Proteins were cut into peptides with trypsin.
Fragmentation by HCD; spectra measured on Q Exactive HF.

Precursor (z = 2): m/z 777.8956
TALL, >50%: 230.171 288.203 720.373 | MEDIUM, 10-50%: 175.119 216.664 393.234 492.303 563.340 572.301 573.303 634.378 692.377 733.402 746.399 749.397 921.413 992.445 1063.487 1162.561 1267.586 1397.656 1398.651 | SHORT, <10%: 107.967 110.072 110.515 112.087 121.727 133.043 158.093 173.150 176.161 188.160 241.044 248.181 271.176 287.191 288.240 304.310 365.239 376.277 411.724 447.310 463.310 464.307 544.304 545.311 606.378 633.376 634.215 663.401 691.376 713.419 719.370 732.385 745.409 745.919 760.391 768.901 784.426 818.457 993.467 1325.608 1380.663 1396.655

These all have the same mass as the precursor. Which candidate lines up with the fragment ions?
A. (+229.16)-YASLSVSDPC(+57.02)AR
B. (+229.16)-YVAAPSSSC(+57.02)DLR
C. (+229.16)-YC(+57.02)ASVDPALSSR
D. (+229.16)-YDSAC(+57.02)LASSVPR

Candidate B. Match counts for b and y ions: 4 for A, 13 for B, 4 for C and 5 for D.

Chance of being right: 99%
Peak annotations: 288.203 (y2) | 230.171 (tag ion) | 634.378 (b4) | 393.234 (b1) | 1267.586 (b10) | 563.340 (b3) | 492.303 (b2) | 921.413 (y8) | 1063.487 (y10) | 175.119 (y1) | 1162.561 (y11) | 992.445 (y9) | 365.239 (a1) | 464.307 (a2) | 1380.663 (b11) | 606.378 (a4) | 158.093 (y1-NH3) | 634.215 (PSSSC(+57.02)D internal) | 818.457 (b6) | 112.087 (imm R-NH3) | 271.176 (y2-NH3) | 133.043 (imm C(cam)) | 713.419 (b5-H2O)